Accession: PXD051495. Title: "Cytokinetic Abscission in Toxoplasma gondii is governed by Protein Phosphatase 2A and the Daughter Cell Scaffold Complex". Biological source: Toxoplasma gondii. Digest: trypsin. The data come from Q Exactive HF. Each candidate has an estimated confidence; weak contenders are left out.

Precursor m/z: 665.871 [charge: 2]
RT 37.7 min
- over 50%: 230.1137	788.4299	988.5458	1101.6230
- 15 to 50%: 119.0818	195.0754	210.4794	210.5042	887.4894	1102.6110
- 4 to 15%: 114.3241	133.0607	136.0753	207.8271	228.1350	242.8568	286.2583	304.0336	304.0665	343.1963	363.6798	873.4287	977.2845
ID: TQITVTEVNVAR
Reliability: highly likely
Molecular formula: C56H99N17O20
Monoisotopic mass: 1329.7252 Da
Intensity explained: 56%
Bonds covered: 4 of 11
From protein: Prefoldin subunit superfamily protein (TGME49_257490, S8GBR5)
Measured neutral mass: 1329.727 Da
Order taken from the database: T1-Q2, T6-R12
Annotation: 788.4299 -> y7+, 887.4894 -> y8+, 988.5458 -> y9+, 1101.6230 -> y10+, 230.1137 -> b2+, 343.1963 -> b3+